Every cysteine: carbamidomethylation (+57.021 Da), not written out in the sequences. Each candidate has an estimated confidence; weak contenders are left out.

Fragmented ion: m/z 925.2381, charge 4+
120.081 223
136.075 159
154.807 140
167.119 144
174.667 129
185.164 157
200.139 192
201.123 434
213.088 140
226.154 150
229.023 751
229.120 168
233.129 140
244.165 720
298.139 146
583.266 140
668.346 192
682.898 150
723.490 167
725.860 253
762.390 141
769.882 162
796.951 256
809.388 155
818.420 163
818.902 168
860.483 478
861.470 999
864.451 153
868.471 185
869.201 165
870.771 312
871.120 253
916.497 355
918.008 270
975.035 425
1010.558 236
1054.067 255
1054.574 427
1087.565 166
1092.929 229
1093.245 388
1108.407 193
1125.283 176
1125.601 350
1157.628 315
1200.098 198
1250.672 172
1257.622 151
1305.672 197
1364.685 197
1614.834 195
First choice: EVPPPPKETLPDSGFSANIEDINEADLVRPLLPK
ID confidence: 0.90
PTMs: none
Theoretical neutral mass: 3696.9251 Da
Mass error: -0.5 ppm
Share of listed intensity explained: 42%
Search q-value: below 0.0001
Neutral mass: 3696.923 Da
Identified fragments: 120.081 = F immonium, 201.123 = a2, 226.154 = y2-H2O, 229.120 = b2, 244.165 = y2, 682.898 = y12++, 723.490 = y6, 796.951 = y14++, 861.470 = y15++, 870.771 = y24+++, 918.008 = y16++, 975.035 = y17++, 1010.558 = y18++, 1054.067 = y19++, 1054.574 = y19++ 13C, 1305.672 = y24++, 1614.834 = b30++

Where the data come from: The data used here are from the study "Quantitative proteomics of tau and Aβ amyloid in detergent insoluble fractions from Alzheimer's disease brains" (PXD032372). Biological source: Homo sapiens. Recorded for this sample: material: frontal cortex; clinical group: Alzheimer's disease. The proteins were cleaved with trypsin. Instrument: Orbitrap Eclipse (fragmentation by HCD).